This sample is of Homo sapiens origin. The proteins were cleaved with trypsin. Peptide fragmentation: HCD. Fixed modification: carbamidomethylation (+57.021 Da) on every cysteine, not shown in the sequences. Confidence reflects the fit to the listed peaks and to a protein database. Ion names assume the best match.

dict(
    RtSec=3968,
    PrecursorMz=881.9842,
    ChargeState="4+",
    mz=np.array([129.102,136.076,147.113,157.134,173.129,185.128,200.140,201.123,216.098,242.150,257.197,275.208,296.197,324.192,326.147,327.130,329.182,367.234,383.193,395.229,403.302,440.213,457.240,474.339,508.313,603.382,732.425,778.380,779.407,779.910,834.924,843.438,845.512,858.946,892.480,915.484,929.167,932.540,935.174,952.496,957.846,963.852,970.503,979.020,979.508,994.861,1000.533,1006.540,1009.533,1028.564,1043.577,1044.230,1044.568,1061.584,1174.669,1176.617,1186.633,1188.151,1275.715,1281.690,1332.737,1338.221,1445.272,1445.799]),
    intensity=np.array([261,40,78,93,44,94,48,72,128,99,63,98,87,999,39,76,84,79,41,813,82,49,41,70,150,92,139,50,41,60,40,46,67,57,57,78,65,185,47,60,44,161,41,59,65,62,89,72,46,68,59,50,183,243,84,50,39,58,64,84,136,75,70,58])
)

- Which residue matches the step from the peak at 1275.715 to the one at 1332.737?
  The gap is 57.022, which matches glycine (G), residue mass 57.021.

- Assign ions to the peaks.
  - 147.113: y1 +K
- 275.208: y2 +K
- 403.302: y3 +K
- 474.339: y4 +A
- 603.382: y5 +E
- 732.425: y6 +E
- 845.512: y7 +L
- 932.540: y8 +S
- 1061.584: y9 +E
- 1174.669: y10 +I
- 1275.715: y11 +T
- 1332.737: y12 +G
- 1009.533: y18^2+
- 1188.151: y21^2+ +TKK
- 1445.272: y26^2+
- 963.852: y26^3+
- 1006.540: y27^3+ +Q
- 1044.230: y28^3+ +L
- 324.192: b3 +[-17.0265]-QVL
- 395.229: b4 +A
- 508.313: b5 +L
- 129.102: y1-18
- 257.197: y2-18
- 1043.577: y9-18
- 1000.533: y18-18^2+
- 296.197: a3
- 367.234: a4
- 157.134: int. LA-28
- 173.129: int. SL-28
- 185.128: int. LA
- 200.140: int. AK
- 201.123: int. SL
- 216.098: int. QS
- 242.150: int. LQ
- 329.182: int. LQS
- 457.240: int. LQSQ
- 1044.568: y28^3+ isotope

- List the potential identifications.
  {"[-17.0265]-QVLALQSQLADTKKKVDDDLGTIESLEEAKKK": "99%"}

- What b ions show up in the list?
  b3, b4 and b5.